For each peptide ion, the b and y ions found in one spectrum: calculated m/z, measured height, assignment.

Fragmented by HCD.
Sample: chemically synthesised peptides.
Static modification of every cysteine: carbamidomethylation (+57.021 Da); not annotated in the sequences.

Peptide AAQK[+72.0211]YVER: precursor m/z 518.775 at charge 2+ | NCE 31
> 136.074 / 7 <imm Y>
> 143.081 / 50 <b2>
> 175.119 / 47 <y1>
> 271.140 / 19 <b3>
> 283.650 / 2 <y4^2>
> 304.162 / 35 <y2>
> 367.198 / 1 <b6^2>
> 383.708 / 2 <y5^2>
> 403.230 / 59 <y3>
> 447.738 / 17 <y6^2>
> 471.256 / 8 <b4>
> 483.256 / 4 <y7^2>
> 566.293 / 100 <y4>
> 733.388 / 1 <b6>
> 766.409 / 93 <y5>
> 862.430 / 2 <b7>
> 894.468 / 64 <y6>
> 965.505 / 4 <y7>

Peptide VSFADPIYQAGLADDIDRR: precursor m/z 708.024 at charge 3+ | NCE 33
> 166.114 / 2 <y2^2>
> 175.119 / 10 <y1>
> 187.108 / 8 <b2>
> 280.169 / 1 <y4^2>
> 331.220 / 15 <y2>
> 334.176 / 3 <b3>
> 337.683 / 1 <y5^2>
> 405.213 / 2 <b4>
> 515.767 / 1 <y9^2>
> 520.240 / 2 <b5>
> 551.286 / 3 <y10^2>
> 559.331 / 5 <y4>
> 615.315 / 3 <y11^2>
> 617.293 / 1 <b6>
> 674.358 / 5 <y5>
> 696.847 / 13 <y12^2>
> 753.389 / 5 <y13^2>
> 789.385 / 1 <y6>
> 801.915 / 100 <y14^2>
> 859.429 / 15 <y15^2>
> 860.422 / 9 <y7>
> 894.947 / 14 <y16^2>
> 968.482 / 10 <y17^2>
> 1011.998 / 9 <y18^2>
> 1030.528 / 1 <y9>
> 1101.565 / 1 <y10>
> 1229.623 / 1 <y11>
> 1333.679 / 1 <b13>
> 1392.687 / 1 <y12>
> 1448.706 / 1 <b14>

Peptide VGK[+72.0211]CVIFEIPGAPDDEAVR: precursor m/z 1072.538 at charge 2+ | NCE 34
> 157.097 / 1 <b2>
> 175.119 / 9 <y1>
> 274.187 / 1 <y2>
> 345.224 / 4 <y3>
> 357.213 / 14 <b3>
> 474.267 / 15 <y4>
> 517.244 / 3 <b4>
> 589.294 / 13 <y5>
> 704.321 / 1 <y6>
> 801.374 / 12 <y7>
> 872.411 / 3 <y8>
> 929.432 / 7 <y9>
> 935.948 / 1 <b17^2>
> 1026.485 / 100 <y10>
> 1139.569 / 18 <y11>
> 1268.612 / 12 <y12>
> 1415.680 / 29 <y13>
> 1528.764 / 17 <y14>
> 1627.833 / 3 <y15>

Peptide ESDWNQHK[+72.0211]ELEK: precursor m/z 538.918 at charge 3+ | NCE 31
> 147.113 / 60 <y1>
> 217.082 / 5 <b2>
> 276.155 / 59 <y2>
> 389.239 / 15 <y3>
> 428.232 / 33 <y6^2>
> 492.261 / 19 <y7^2>
> 518.282 / 20 <y4>
> 549.283 / 100 <y8^2>
> 642.323 / 53 <y9^2>
> 670.299 / 2 <b10^2>
> 699.836 / 37 <y10^2>
> 718.398 / 36 <y5>
> 734.821 / 5 <b11^2>
> 743.352 / 6 <y11^2>
> 855.457 / 34 <y6>
> 983.516 / 5 <y7>
> 1097.559 / 3 <y8>
> 1339.591 / 2 <b10>

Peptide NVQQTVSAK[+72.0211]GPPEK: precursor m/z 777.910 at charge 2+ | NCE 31
> 147.113 / 10 <y1>
> 214.119 / 33 <b2>
> 342.177 / 36 <b3>
> 373.208 / 12 <y3>
> 470.261 / 60 <y4>
> 527.282 / 84 <y5>
> 571.283 / 12 <b5>
> 670.352 / 30 <b6>
> 727.398 / 20 <y6>
> 798.436 / 6 <y7>
> 885.468 / 100 <y8>
> 984.536 / 42 <y9>
> 1085.584 / 43 <y10>
> 1213.642 / 38 <y11>
> 1341.701 / 8 <y12>

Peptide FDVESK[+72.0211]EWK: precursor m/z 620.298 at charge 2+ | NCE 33
> 147.113 / 20 <y1>
> 263.103 / 96 <b2>
> 333.192 / 42 <y2>
> 362.171 / 12 <b3>
> 462.235 / 13 <y3>
> 489.251 / 2 <y7^2>
> 491.214 / 2 <b4>
> 547.245 / 2 <b8^2>
> 578.246 / 2 <b5>
> 662.351 / 16 <y4>
> 749.383 / 81 <y5>
> 878.425 / 100 <y6>
> 977.494 / 81 <y7>
> 1092.521 / 54 <y8>

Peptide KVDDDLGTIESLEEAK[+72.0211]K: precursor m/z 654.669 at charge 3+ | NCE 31
> 147.113 / 41 <y1>
> 228.171 / 6 <b2>
> 287.129 / 1 <b5^2>
> 338.679 / 7 <y5^2>
> 347.229 / 51 <y2>
> 418.266 / 52 <y3>
> 422.706 / 5 <b8^2>
> 458.225 / 10 <b4>
> 547.309 / 57 <y4>
> 573.251 / 12 <b5>
> 587.285 / 6 <b11^2>
> 610.324 / 16 <y10^2>
> 638.835 / 10 <y11^2>
> 643.827 / 2 <b12^2>
> 676.351 / 96 <y5>
> 686.336 / 9 <b6>
> 743.357 / 38 <b7>
> 789.435 / 34 <y6>
> 808.388 / 5 <b15^2>
> 844.405 / 58 <b8>
> 876.467 / 73 <y7>
> 917.452 / 2 <y16^2>
> 957.489 / 37 <b9>
> 1005.510 / 100 <y8>
> 1086.531 / 2 <b10>
> 1118.594 / 3 <y9>
> 1173.563 / 28 <b11>
> 1286.647 / 2 <b12>

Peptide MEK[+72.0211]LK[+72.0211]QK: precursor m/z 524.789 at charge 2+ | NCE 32
> 147.113 / 83 <y1>
> 261.090 / 47 <b2>
> 275.171 / 30 <y2>
> 394.747 / 12 <y5^2>
> 459.269 / 4 <y6^2>
> 461.206 / 67 <b3>
> 475.287 / 89 <y3>
> 574.291 / 11 <b4>
> 588.372 / 88 <y4>
> 774.407 / 14 <b5>
> 788.488 / 100 <y5>
> 902.465 / 2 <b6>
> 917.530 / 54 <y6>

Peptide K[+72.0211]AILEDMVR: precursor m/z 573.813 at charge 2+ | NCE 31
> 175.119 / 24 <y1>
> 272.160 / 85 <b2>
> 274.187 / 5 <y2>
> 325.152 / 1 <y5^2>
> 385.245 / 64 <b3>
> 405.228 / 21 <y3>
> 438.236 / 1 <y7^2>
> 473.755 / 1 <y8^2>
> 498.329 / 3 <b4>
> 520.255 / 15 <y4>
> 627.371 / 1 <b5>
> 649.297 / 41 <y5>
> 742.398 / 1 <b6>
> 762.381 / 82 <y6>
> 873.439 / 1 <b7>
> 875.466 / 100 <y7>
> 946.503 / 40 <y8>

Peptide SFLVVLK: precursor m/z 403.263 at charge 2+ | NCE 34
> 147.113 / 81 <y1>
> 235.108 / 13 <b2>
> 260.197 / 3 <y2>
> 286.213 / 8 <y5^2>
> 348.192 / 84 <b3>
> 447.260 / 100 <b4>
> 546.329 / 11 <b5>